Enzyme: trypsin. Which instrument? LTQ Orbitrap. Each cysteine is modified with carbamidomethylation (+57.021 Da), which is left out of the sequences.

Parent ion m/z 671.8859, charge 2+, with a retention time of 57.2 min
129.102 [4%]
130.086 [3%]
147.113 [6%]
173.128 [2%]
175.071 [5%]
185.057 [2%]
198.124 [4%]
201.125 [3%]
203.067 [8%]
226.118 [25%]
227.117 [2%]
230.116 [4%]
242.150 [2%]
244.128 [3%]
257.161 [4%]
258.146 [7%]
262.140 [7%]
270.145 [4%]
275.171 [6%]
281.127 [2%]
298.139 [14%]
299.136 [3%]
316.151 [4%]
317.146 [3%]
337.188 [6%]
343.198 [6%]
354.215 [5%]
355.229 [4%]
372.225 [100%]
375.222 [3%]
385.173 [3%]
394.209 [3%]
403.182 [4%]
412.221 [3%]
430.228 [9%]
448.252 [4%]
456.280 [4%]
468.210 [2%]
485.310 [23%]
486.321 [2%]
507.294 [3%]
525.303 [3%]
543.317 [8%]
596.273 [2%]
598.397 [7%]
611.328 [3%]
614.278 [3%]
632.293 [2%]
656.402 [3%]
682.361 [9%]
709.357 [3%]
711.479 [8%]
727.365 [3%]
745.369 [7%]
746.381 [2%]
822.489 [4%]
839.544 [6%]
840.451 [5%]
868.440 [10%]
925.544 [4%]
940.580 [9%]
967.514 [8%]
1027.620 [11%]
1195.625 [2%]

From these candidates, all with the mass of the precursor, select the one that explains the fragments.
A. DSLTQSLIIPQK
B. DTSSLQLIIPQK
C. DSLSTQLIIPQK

Choice C (DSLSTQLIIPQK). Match counts for b and y ions: 11 for A, 9 for B and 14 for C.

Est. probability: 99%
Ions assigned: 147.113 [y1], 275.171 [y2], 372.225 [y3], 485.310 [y4], 598.397 [y5], 711.479 [y6], 839.544 [y7], 940.580 [y8], 1027.620 [y9], 203.067 [b2], 316.151 [b3], 403.182 [b4], 632.293 [b6], 745.369 [b7], 129.102 [y1-H2O], 130.086 [y1-NH3], 257.161 [y2-H2O], 258.146 [y2-NH3], 354.215 [y3-H2O], 185.057 [b2-H2O], 298.139 [b3-H2O], 385.173 [b4-H2O], 614.278 [b6-H2O], 727.365 [b7-H2O], 840.451 [b8-H2O], 175.071 [a2], 173.128 [internal-SL-CO], 198.124 [internal-PQ-CO], 201.125 [internal-SL], 226.118 [internal-PQ], 230.116 [internal-TQ], 242.150 [internal-QL], 299.136 [internal-STQ-H2O], 317.146 [internal-STQ], 343.198 [internal-TQL], 430.228 [internal-LSTQ], 456.280 [internal-TQLI]